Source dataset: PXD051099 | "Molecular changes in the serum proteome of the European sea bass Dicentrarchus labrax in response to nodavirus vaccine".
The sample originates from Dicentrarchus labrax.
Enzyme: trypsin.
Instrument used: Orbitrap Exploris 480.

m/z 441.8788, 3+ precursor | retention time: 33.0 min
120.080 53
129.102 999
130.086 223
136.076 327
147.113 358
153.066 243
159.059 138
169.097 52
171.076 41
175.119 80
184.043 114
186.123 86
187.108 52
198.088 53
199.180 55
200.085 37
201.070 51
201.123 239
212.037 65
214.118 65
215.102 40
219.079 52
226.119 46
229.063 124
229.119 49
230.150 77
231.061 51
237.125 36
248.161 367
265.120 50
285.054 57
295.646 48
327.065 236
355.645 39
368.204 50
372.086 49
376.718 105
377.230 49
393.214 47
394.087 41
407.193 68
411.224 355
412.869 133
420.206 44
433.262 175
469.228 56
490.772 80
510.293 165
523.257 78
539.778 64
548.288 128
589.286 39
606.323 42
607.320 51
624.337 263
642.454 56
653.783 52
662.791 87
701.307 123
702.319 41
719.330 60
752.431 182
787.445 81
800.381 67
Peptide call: N[Ammonia-loss]MDDIKNVYTK 75%
Fragment ions:
120.080 53 unassigned
129.102 999 y1-H2O+
130.086 223 y1-NH3+
136.076 327 imm. Y
147.113 358 y1+
153.066 243 unassigned
159.059 138 unassigned
169.097 52 unassigned
171.076 41 unassigned
175.119 80 unassigned
184.043 114 unassigned
186.123 86 internal-NV-CO
187.108 52 unassigned
198.088 53 unassigned
199.180 55 unassigned
200.085 37 unassigned
201.070 51 a2+
201.123 239 internal-DI-CO
212.037 65 b2-NH3+
214.118 65 internal-NV
215.102 40 unassigned
219.079 52 unassigned
226.119 46 unassigned
229.063 124 b2+
229.119 49 internal-DI
230.150 77 y2-H2O+
231.061 51 internal-DD
237.125 36 internal-YT-CO
248.161 367 y2+
265.120 50 internal-YT
285.054 57 unassigned
295.646 48 unassigned
327.065 236 b3-NH3+
355.645 39 unassigned
368.204 50 y6-NH3++
372.086 49 unassigned
376.718 105 y6++
377.230 49 unassigned
393.214 47 y3-H2O+
394.087 41 unassigned
407.193 68 unassigned
411.224 355 y3+
412.869 133 unassigned
420.206 44 unassigned
433.262 175 y7++
469.228 56 unassigned
490.772 80 y8++
510.293 165 y4+
523.257 78 unassigned
539.778 64 y9-NH3++
548.288 128 y9++
589.286 39 unassigned
606.323 42 y5-H2O+
607.320 51 unassigned
624.337 263 y5+
642.454 56 unassigned
653.783 52 unassigned
662.791 87 unassigned
701.307 123 unassigned
702.319 41 unassigned
719.330 60 unassigned
752.431 182 y6+
787.445 81 unassigned
800.381 67 unassigned